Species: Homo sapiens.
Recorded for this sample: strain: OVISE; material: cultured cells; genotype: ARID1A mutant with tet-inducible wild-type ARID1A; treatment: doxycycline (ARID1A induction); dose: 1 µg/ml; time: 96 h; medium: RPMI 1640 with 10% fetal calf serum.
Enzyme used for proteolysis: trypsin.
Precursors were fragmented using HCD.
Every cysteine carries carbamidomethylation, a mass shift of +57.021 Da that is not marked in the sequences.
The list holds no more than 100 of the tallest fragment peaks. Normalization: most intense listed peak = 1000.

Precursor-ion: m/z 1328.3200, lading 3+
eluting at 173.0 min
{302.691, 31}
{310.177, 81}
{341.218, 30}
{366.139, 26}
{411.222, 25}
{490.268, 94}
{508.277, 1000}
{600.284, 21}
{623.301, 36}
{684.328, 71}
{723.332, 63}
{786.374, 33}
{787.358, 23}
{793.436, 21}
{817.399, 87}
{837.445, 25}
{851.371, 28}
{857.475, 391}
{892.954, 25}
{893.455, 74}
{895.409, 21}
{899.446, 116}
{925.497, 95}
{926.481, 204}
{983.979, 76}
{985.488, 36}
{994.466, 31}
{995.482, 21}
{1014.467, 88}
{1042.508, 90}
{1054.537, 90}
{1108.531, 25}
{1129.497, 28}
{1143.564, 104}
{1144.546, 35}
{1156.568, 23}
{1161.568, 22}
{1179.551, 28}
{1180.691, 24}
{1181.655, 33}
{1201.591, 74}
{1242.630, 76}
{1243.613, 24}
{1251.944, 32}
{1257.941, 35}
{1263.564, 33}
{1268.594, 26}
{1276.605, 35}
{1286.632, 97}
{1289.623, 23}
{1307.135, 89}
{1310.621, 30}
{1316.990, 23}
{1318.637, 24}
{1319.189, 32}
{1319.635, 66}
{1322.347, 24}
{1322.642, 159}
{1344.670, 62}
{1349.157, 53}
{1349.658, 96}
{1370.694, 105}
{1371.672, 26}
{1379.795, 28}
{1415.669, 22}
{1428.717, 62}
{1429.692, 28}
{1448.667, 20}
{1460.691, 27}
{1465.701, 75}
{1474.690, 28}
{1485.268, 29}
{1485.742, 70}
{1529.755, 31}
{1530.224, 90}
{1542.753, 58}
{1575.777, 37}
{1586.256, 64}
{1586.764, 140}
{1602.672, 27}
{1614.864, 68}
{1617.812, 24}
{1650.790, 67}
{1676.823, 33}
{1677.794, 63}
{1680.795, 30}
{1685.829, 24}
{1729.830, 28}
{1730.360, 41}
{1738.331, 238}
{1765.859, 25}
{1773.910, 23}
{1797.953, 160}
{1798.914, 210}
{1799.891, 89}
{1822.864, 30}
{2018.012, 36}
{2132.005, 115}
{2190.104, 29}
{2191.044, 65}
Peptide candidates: {"VLQNGGDKLETMPLYLEDDIRPDIKDDIYDPTYK": "99%"}
Molecular formula: C177H276N42O60S; Calculated monoisotopic mass: 3981.9558 Da; Backbone bonds with an ion: 17 of 33; Taxon: Homo sapiens; Observed mass: 3981.938 Da; Order taken from the database: V1-Q3, N4-D7, T11-M12, P13-D18, I20-D23, I24-K25, Y33-K34
Assignments: y(2) +YK = 310.18, y(3) +T = 411.22, y(4) +P = 508.28, y(5) +D = 623.30, y(6) +Y = 786.37, y(7) +I = 899.45, y(8) +D = 1014.47, y(9) +D = 1129.50, y(11) +IK = 1370.69, y(15)^2+ = 926.48, y(16)^2+ +D = 983.98, y(22)^2+ = 1349.16, y(25)^2+ +ETM = 1529.76, y(26)^2+ +L = 1586.26, b(3) +VLQ = 341.22, b(7) = 684.33, b(9) +KL = 925.50, b(10) +E = 1054.54, b(12) +TM = 1286.63, b(19) = 2132.01, b(23)^2+ = 1307.14, b(26)^2+ +IKD = 1485.27, b(27)^2+ +D = 1542.75, b(29)^2+ +IY = 1680.80, b(30)^2+ +D = 1738.33, y(4)-18 = 490.27, b(30)-17^2+ = 1729.83, parent-18^3+ = 1322.35, parent-17^3+ = 1322.64, y(22)^2+ iso1 = 1349.66, y(26)^2+ iso1 = 1586.76